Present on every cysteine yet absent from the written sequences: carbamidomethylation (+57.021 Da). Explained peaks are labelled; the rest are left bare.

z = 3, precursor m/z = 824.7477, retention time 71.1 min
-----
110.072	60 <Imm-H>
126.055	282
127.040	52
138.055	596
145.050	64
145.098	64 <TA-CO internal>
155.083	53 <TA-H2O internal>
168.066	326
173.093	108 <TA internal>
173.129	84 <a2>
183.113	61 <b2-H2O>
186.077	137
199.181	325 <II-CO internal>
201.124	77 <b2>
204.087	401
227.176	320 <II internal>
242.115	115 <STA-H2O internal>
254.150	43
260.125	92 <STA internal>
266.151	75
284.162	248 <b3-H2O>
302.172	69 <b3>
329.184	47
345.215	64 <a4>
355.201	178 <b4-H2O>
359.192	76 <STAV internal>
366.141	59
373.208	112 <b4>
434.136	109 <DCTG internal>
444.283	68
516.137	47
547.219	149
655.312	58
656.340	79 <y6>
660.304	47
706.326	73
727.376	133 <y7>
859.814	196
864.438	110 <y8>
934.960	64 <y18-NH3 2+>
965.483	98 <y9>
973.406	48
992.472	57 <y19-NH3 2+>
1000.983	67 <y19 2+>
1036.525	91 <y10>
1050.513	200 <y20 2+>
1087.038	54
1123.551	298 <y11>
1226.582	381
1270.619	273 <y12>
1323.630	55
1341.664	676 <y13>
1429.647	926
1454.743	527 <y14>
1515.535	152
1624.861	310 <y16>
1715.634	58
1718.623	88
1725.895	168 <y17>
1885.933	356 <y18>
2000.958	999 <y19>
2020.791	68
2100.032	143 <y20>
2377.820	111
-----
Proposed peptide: LSTAVDCTGIIAFSATHASVDHAK (0.99)
Mods: only the fixed ones
Molecular formula: C106H170N30O36S
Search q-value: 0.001
Precursor neutral mass: 2471.221 Da

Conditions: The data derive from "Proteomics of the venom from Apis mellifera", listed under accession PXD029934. Material from Apis mellifera was analysed. The sample was digested using trypsin. Data acquired on Q Exactive HF-X.